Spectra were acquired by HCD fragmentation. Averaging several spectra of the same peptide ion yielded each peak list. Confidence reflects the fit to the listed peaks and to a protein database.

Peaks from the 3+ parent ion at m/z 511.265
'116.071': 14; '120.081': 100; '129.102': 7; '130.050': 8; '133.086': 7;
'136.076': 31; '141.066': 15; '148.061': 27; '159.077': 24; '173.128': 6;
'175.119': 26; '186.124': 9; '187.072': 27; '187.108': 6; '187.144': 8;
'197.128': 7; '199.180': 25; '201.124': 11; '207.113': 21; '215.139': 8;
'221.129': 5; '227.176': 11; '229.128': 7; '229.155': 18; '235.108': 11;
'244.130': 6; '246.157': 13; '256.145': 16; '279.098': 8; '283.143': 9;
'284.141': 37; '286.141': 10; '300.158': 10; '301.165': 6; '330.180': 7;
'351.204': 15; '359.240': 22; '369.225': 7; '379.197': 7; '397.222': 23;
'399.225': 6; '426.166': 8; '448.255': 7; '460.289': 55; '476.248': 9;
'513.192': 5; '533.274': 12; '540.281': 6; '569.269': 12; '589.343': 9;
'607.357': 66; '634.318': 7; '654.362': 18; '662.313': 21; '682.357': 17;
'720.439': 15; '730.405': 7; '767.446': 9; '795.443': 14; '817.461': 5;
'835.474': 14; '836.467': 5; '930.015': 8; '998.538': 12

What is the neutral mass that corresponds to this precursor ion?
It is 1530.773 Da, since (m/z − 1.00728) × 3 gives that value.

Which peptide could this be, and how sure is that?
- GELSFYDIFTLAR (secure)

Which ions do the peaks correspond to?
175.119: y1, 246.157: y2, 359.240: y3, 460.289: y4, 607.357: y5, 720.439: y6, 835.474: y7, 998.538: y8, 187.072: b2, 300.158: b3, 229.128: y2-NH3, 589.343: y5-H2O, 817.461: y7-H2O, 159.077: a2, 173.128: int. LS-CO, 187.144: int. TL-CO, 197.128: int. TL-H2O, 201.124: int. LS, 207.113: int. SF-CO, 215.139: int. TL, 235.108: int. SF, 279.098: int. YD, 426.166: int. FYD, 513.192: int. SFYD, 120.081: F immonium, 136.076: Y immonium, 836.467: y7 iso1

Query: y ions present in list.
y1, y2, y3, y4, y5, y6, y7 and y8.

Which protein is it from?
Inner membrane protein YlaC (ylaC, P0AAS0), residues 139 to 151.

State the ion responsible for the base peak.
The ion F immonium accounts for m/z 120.081: the immonium ion of phenylalanine.